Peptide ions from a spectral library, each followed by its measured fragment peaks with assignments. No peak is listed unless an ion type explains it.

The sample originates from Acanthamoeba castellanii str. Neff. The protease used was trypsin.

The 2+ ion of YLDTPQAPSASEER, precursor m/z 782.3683
1071.505|100 "y10"
775.357|49 "y7"
249.160|22 "a2"
846.395|21 "y8"
1287.581|20 "y12"
136.076|17 "imm Y"
1172.554|14 "y11"
277.154|11 "b2"
392.181|11 "b3"
226.118|8 "int(PQ)"
974.453|8 "y9"
217.082|8 "int(DT)"
493.229|6 "b4"
297.155|6 "int(PQA)"
1054.481|6 "y10-NH3"
1269.571|5 "y12-H2O"
304.161|4 "y2"
957.428|3 "y9-NH3"
175.119|3 "y1"
771.367|3 "b7-H2O"
678.305|2 "y6"
330.166|2 "int(LDT)"
520.236|2 "y4"
475.219|2 "b4-H2O"
758.332|1 "y7-NH3"
465.231|1 "a4"
789.379|1 "b7"
189.087|1 "int(DT-CO)"
757.348|1 "y7-H2O"
Conf.: 99%